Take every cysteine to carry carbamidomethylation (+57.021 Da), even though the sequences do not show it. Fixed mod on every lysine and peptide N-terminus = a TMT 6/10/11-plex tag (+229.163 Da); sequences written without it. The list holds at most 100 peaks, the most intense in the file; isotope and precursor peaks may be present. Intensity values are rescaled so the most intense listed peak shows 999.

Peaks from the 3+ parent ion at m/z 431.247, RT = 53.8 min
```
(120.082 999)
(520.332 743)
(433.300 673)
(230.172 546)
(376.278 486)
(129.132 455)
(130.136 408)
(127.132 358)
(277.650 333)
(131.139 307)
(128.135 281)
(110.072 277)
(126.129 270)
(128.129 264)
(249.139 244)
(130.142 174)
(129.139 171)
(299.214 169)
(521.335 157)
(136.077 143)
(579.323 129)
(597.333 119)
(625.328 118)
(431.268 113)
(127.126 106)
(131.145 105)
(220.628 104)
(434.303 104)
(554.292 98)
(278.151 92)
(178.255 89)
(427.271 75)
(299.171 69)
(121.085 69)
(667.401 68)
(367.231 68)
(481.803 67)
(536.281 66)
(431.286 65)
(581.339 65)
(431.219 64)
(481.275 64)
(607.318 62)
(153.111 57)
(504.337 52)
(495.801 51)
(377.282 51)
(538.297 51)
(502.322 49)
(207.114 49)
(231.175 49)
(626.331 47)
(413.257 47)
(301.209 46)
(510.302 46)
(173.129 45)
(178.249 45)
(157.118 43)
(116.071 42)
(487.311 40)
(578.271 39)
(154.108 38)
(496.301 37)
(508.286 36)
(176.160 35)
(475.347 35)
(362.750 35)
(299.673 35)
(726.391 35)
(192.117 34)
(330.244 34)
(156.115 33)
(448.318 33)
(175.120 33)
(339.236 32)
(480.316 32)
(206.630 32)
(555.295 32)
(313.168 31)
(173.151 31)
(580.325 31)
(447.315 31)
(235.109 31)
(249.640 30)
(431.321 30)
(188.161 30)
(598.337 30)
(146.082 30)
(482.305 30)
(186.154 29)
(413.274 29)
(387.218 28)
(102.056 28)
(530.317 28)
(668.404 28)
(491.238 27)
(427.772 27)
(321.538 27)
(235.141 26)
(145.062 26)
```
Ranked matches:
1. H(ox)GGGAFSGK (moderate)
Precursor neutral mass: 1290.719 Da
Interpreted peaks:
376.278 y1
433.300 y2
520.332 y3
667.401 y4
192.117 b1^2+
220.628 b2^2+
249.139 b3^2+
554.292 b4
277.650 b4^2+
625.328 b5
313.168 b5^2+
502.322 y3-H2O
536.281 b4-H2O
607.318 b5-H2O
597.333 a5
145.062 internal SG
207.114 internal FS-CO
235.109 internal FS
110.072 imm(H)
120.082 imm(F)
230.172 tag ion
126.129 reporter
127.126 reporter
127.132 reporter
128.129 reporter
128.135 reporter
129.132 reporter
129.139 reporter
130.136 reporter
130.142 reporter
131.139 reporter
131.145 reporter
121.085 imm(F) isotope
231.175 tag ion isotope
249.640 b3^2+ isotope
278.151 b4^2+ isotope
377.282 y1 isotope
434.303 y2 isotope
521.335 y3 isotope
555.295 b4 isotope
598.337 a5 isotope
626.331 b5 isotope
668.404 y4 isotope

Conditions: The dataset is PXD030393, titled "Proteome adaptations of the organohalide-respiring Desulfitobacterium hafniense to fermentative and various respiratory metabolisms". Organism: Desulfitobacterium hafniense DCB-2. Cleavage enzyme: trypsin. Acquisition: HCD on Orbitrap Fusion Lumos.